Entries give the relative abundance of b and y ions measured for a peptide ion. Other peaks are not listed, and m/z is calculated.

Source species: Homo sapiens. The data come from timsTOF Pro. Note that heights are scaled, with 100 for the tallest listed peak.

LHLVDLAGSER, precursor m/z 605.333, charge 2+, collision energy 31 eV
251.150 ... 58% (b2)
364.234 ... 37% (b3)
448.215 ... 24% (y4)
463.303 ... 22% (b4)
519.252 ... 43% (y5)
578.330 ... 26% (b5)
632.336 ... 38% (y6)
691.414 ... 22% (b6)
747.363 ... 33% (y7)
762.451 ... 11% (b7)
819.472 ... 11% (b8)
846.432 ... 43% (y8)
959.516 ... 100% (y9)

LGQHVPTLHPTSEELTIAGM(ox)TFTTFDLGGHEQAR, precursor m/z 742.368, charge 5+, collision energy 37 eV
299.171 ... 39% (b3)
320.662 ... 58% (y5++)
349.172 ... 28% (y6++)
374.215 ... 33% (y3)
434.225 ... 43% (y8++)
436.230 ... 46% (b4)
491.739 ... 32% (y9++)
492.275 ... 44% (b9++)
503.257 ... 39% (y4)
535.299 ... 75% (b5)
565.273 ... 46% (y10++)
615.797 ... 33% (y11++)
632.352 ... 41% (b6)
634.841 ... 46% (b12++)
640.316 ... 39% (y5)
666.321 ... 43% (y12++)
697.338 ... 18% (y6)
699.362 ... 38% (b13++)
733.399 ... 68% (b7)
739.855 ... 41% (y13++)
754.359 ... 100% (y7)
763.884 ... 67% (b14++)
790.379 ... 75% (y14++)
820.426 ... 72% (b15++)
846.483 ... 32% (b8)
863.896 ... 35% (y15++)
867.443 ... 61% (y8)
870.949 ... 49% (b16++)
892.407 ... 35% (y16++)
927.491 ... 30% (b17++)
927.926 ... 34% (y17++)
963.010 ... 24% (b18++)
982.470 ... 34% (y9)
983.542 ... 15% (b9)
984.468 ... 31% (y18++)
991.521 ... 38% (b19++)
1034.991 ... 55% (y19++)
1080.595 ... 15% (b10)
1091.533 ... 16% (y20++)
1129.538 ... 15% (y10)
1230.586 ... 18% (y11)
1314.616 ... 29% (y24++)
1397.717 ... 32% (b13)

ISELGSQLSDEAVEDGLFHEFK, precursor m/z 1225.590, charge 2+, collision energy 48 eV
330.166 ... 82% (b3)
443.250 ... 21% (b4)
560.283 ... 98% (y4)
587.304 ... 62% (b6)
707.351 ... 69% (y5)
715.362 ... 98% (b7)
828.446 ... 16% (b8)
877.457 ... 52% (y7)
915.478 ... 100% (b9)
992.484 ... 39% (y8)
1030.505 ... 59% (b10)
1121.526 ... 36% (y9)
1622.733 ... 36% (y14)

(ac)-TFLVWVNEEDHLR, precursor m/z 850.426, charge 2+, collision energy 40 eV
288.203 ... 11% (y2)
291.134 ... 55% (b2)
404.218 ... 100% (b3)
425.262 ... 13% (y3)
503.286 ... 43% (b4)
540.289 ... 11% (y4)
669.331 ... 23% (y5)
689.366 ... 25% (b5)
788.434 ... 9% (b6)
798.374 ... 22% (y6)
912.417 ... 42% (y7)
1011.485 ... 20% (y8)
1160.562 ... 2% (b9)
1197.565 ... 23% (y9)
1275.589 ... 4% (b10)
1296.633 ... 8% (y10)
1409.717 ... 4% (y11)

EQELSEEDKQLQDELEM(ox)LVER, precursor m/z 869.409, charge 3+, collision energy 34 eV
258.108 ... 96% (b2)
304.162 ... 21% (y2)
387.151 ... 98% (b3)
403.230 ... 95% (y3)
500.235 ... 68% (b4)
516.314 ... 52% (y4)
517.763 ... 65% (y8++)
587.267 ... 46% (b5)
639.306 ... 74% (y10++)
663.349 ... 29% (y5)
665.312 ... 54% (b11++)
716.310 ... 24% (b6)
729.341 ... 77% (b12++)
792.392 ... 100% (y6)
823.925 ... 67% (y13++)
851.376 ... 58% (b14++)
881.438 ... 54% (y14++)
905.476 ... 67% (y7)
907.918 ... 54% (b15++)
945.959 ... 56% (y15++)
972.439 ... 13% (b16++)
1010.481 ... 59% (y16++)
1034.519 ... 10% (y8)
1053.997 ... 27% (y17++)
1110.539 ... 33% (y18++)
1149.546 ... 35% (y9)
1175.060 ... 26% (y19++)
1216.533 ... 63% (b10)
1329.617 ... 49% (b11)

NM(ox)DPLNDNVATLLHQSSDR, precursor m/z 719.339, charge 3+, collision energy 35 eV
262.086 ... 60% (b2)
290.146 ... 65% (y2)
377.113 ... 100% (b3)
377.178 ... 48% (y3)
421.709 ... 44% (y7++)
464.210 ... 20% (y4)
474.165 ... 28% (b4)
478.251 ... 68% (y8++)
528.775 ... 47% (y9++)
564.294 ... 66% (y10++)
587.249 ... 7% (b5)
592.269 ... 70% (y5)
613.828 ... 34% (y11++)
670.849 ... 57% (y12++)
701.292 ... 14% (b6)
728.363 ... 62% (y13++)
729.327 ... 58% (y6)
782.875 ... 43% (b14++)
785.384 ... 74% (y14++)
816.319 ... 35% (b7)
841.926 ... 41% (y15++)
842.411 ... 40% (y7)
890.420 ... 18% (b16++)
890.453 ... 45% (y16++)
930.362 ... 27% (b8)
947.966 ... 63% (y17++)
955.496 ... 45% (y8)
991.450 ... 34% (b18++)
1021.484 ... 46% (y18++)
1029.431 ... 29% (b9)
1056.543 ... 26% (y9)
1127.580 ... 37% (y10)
1340.692 ... 14% (y12)

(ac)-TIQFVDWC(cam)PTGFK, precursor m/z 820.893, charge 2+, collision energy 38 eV
257.150 ... 47% (b2)
351.203 ... 34% (y3)
385.208 ... 79% (b3)
452.250 ... 53% (y4)
532.277 ... 87% (b4)
549.303 ... 93% (y5)
631.345 ... 30% (b5)
709.334 ... 75% (y6)
746.372 ... 28% (b6)
895.413 ... 57% (y7)
1010.440 ... 100% (y8)
1092.482 ... 18% (b8)
1109.508 ... 50% (y9)
1256.577 ... 35% (y10)
1290.582 ... 23% (b10)
1384.635 ... 13% (y11)

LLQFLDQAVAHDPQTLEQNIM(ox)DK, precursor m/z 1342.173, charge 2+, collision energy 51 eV
355.234 ... 84% (b3)
409.175 ... 100% (y3)
502.302 ... 87% (b4)
522.259 ... 18% (y4)
615.386 ... 82% (b5)
636.302 ... 78% (y5)
730.413 ... 47% (b6)
764.361 ... 45% (y6)
929.509 ... 25% (b8)
1236.674 ... 71% (b11)
1332.646 ... 42% (y11)
1351.700 ... 80% (b12)
1447.673 ... 75% (y12)
1584.732 ... 20% (y13)

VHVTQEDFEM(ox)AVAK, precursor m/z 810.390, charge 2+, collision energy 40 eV
218.150 ... 28% (y2)
237.135 ... 62% (b2)
317.218 ... 37% (y3)
336.203 ... 89% (b3)
388.255 ... 46% (y4)
437.251 ... 100% (b4)
535.291 ... 38% (y5)
565.309 ... 19% (b5)
664.333 ... 50% (y6)
694.352 ... 48% (b6)
809.379 ... 5% (b7)
811.402 ... 75% (y7)
926.429 ... 35% (y8)
956.447 ... 5% (b8)
1055.471 ... 32% (y9)
1085.490 ... 19% (b9)
1183.530 ... 42% (y10)
1232.525 ... 20% (b10)
1284.578 ... 32% (y11)
1303.562 ... 10% (b11)
1383.646 ... 10% (y12)
1402.631 ... 48% (b12)

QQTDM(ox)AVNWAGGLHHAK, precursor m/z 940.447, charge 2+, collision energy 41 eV
257.124 ... 73% (b2)
355.209 ... 64% (y3)
358.172 ... 70% (b3)
473.199 ... 43% (b4)
492.268 ... 69% (y4)
605.352 ... 20% (y5)
620.234 ... 47% (b5)
662.373 ... 9% (y6)
691.272 ... 21% (b6)
719.395 ... 98% (y7)
790.340 ... 42% (b7)
790.432 ... 100% (y8)
904.383 ... 43% (b8)
976.511 ... 21% (y9)
1090.462 ... 31% (b9)
1090.554 ... 45% (y10)
1189.623 ... 25% (y11)
1260.660 ... 9% (y12)
1407.695 ... 24% (y13)

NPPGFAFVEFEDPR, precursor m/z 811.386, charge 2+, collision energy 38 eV
212.103 ... 8% (b2)
272.172 ... 100% (y2)
309.156 ... 6% (b3)
366.177 ... 8% (b4)
387.199 ... 6% (y3)
513.246 ... 11% (b5)
516.241 ... 7% (y4)
584.283 ... 17% (b6)
663.310 ... 21% (y5)
731.351 ... 8% (b7)
792.352 ... 18% (y6)
830.420 ... 6% (b8)
891.421 ... 18% (y7)
959.462 ... 4% (b9)
1038.489 ... 13% (y8)
1106.531 ... 5% (b10)
1109.526 ... 13% (y9)
1235.573 ... 2% (b11)
1256.595 ... 3% (y10)
1313.616 ... 6% (y11)
1350.600 ... 4% (b12)
1410.669 ... 12% (y12)

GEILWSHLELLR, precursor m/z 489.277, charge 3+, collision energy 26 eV
288.203 ... 22% (y2)
300.155 ... 41% (b3)
322.211 ... 34% (y5++)
390.740 ... 37% (y6++)
401.287 ... 31% (y3)
413.239 ... 46% (b4)
434.256 ... 54% (y7++)
527.296 ... 93% (y8++)
530.330 ... 32% (y4)
583.838 ... 100% (y9++)
599.319 ... 17% (b5)
640.380 ... 20% (y10++)
643.414 ... 42% (y5)
704.901 ... 13% (y11++)
780.473 ... 57% (y6)
823.410 ... 38% (b7)
867.505 ... 60% (y7)
1053.584 ... 31% (y8)
1166.668 ... 17% (y9)

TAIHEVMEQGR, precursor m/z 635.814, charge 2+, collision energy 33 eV
360.199 ... 14% (y3)
423.235 ... 43% (b4)
489.242 ... 22% (y4)
552.278 ... 45% (b5)
620.282 ... 42% (y5)
651.346 ... 21% (b6)
719.350 ... 58% (y6)
782.387 ... 21% (b7)
848.393 ... 100% (y7)
911.429 ... 13% (b8)
985.452 ... 72% (y8)
1039.488 ... 10% (b9)
1096.509 ... 3% (b10)
1098.536 ... 12% (y9)

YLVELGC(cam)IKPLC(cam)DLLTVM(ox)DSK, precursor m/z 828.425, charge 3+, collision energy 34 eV
277.155 ... 100% (b2)
348.665 ... 22% (y6++)
349.172 ... 10% (y3)
376.223 ... 50% (b3)
496.207 ... 20% (y4)
505.266 ... 41% (b4)
595.276 ... 23% (y5)
599.278 ... 12% (y10++)
618.350 ... 20% (b5)
675.371 ... 16% (b6)
696.323 ... 30% (y6)
704.347 ... 22% (y12++)
768.394 ... 34% (y13++)
781.391 ... 12% (b13++)
809.407 ... 29% (y7)
824.936 ... 23% (y14++)
835.402 ... 8% (b7)
837.933 ... 17% (b14++)
894.475 ... 8% (b15++)
904.951 ... 25% (y15++)
922.491 ... 16% (y8)
933.462 ... 20% (y16++)
948.486 ... 8% (b8)
990.004 ... 27% (y17++)
1037.518 ... 11% (y9)
1054.525 ... 51% (y18++)
1068.051 ... 19% (b18++)
1076.581 ... 8% (b9)
1104.060 ... 30% (y19++)
1125.565 ... 4% (b19++)
1160.602 ... 34% (y20++)
1197.549 ... 7% (y10)
1286.718 ... 8% (b11)
1407.686 ... 11% (y12)